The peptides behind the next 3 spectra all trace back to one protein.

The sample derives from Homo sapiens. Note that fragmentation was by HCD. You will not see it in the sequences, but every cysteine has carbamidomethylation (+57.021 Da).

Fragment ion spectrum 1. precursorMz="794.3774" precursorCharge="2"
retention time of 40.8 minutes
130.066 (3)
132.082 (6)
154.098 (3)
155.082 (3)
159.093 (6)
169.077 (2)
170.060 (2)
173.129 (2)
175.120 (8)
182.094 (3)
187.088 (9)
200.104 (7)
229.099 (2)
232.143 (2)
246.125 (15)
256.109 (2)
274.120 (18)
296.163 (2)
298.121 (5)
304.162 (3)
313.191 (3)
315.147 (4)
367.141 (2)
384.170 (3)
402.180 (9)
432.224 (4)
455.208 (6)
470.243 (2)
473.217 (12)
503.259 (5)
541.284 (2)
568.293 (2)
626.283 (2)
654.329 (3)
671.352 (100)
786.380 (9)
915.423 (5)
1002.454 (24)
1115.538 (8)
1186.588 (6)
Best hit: SWQALSEDPAAQER
Match confidence: 99%
Fragment annotation:
175.120: y(1)
304.162: y(2)
432.224: y(3)
503.259: y(4)
671.352: y(6)
786.380: y(7)
915.423: y(8)
1002.454: y(9)
1115.538: y(10)
1186.588: y(11)
274.120: b(2)
402.180: b(3)
473.217: b(4)
654.329: y(6)-NH3
256.109: b(2)-H2O
384.170: b(3)-H2O
455.208: b(4)-H2O
568.293: b(5)-H2O
246.125: a(2)
200.104: internal QA
313.191: internal QAL
315.147: internal WQ
159.093: immonium W

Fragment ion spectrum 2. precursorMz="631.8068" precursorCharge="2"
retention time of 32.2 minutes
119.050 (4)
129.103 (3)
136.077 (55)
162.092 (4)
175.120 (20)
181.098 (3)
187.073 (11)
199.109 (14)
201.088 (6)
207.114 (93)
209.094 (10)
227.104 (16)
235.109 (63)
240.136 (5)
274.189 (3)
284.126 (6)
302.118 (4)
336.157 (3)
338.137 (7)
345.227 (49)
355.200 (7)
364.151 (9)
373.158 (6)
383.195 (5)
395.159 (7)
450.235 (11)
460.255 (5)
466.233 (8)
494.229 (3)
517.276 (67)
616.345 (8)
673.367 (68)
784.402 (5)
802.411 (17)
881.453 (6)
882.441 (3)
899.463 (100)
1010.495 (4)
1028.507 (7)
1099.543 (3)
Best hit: YAEPEGVGDAVR
Match confidence: 99%
Fragment annotation:
175.120: y(1)
274.189: y(2)
345.227: y(3)
460.255: y(4)
517.276: y(5)
616.345: y(6)
673.367: y(7)
802.411: y(8)
899.463: y(9)
450.235: y(9) 2+
1028.507: y(10)
1099.543: y(11)
235.109: b(2)
364.151: b(3)
784.402: y(8)-H2O
881.453: y(9)-H2O
882.441: y(9)-NH3
1010.495: y(10)-H2O
207.114: a(2)
336.157: a(3)
187.073: internal EG
199.109: internal EP-CO
201.088: internal AE
209.094: internal EP-H2O
227.104: internal EP
284.126: internal PEG
383.195: internal PEGV
136.077: immonium Y

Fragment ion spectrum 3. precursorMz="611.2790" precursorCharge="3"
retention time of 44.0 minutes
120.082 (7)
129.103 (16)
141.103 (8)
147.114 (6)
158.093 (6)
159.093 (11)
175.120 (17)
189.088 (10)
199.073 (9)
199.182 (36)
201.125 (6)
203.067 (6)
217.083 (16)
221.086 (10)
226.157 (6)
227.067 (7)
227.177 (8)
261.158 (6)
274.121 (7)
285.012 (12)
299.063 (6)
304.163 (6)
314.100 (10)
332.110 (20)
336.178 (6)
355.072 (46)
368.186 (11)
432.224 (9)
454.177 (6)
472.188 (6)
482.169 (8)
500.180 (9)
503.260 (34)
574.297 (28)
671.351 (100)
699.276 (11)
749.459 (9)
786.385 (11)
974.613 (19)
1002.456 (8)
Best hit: EDSWQALSEDPAAQER
Match confidence: 99%
Fragment annotation:
175.120: y(1)
304.163: y(2)
432.224: y(3)
503.260: y(4)
574.297: y(5)
671.351: y(6)
336.178: y(6) 2+
786.385: y(7)
1002.456: y(9)
332.110: b(3)
158.093: y(1)-NH3
227.067: b(2)-H2O
314.100: b(3)-H2O
500.180: b(4)-H2O
699.276: b(6)-H2O
217.083: a(2)
201.125: internal LS
203.067: internal DS
274.121: internal SW
159.093: immonium W

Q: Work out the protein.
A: Metallo-beta-lactamase domain-containing protein 1 (MBLAC1, A4D2B0).

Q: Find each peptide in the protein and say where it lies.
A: YAEPEGVGDAVR (28-39), EDSWQALSEDPAAQER (200-215), SWQALSEDPAAQER (202-215).

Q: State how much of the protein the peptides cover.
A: covered=28; length=266 residues; coverage=11%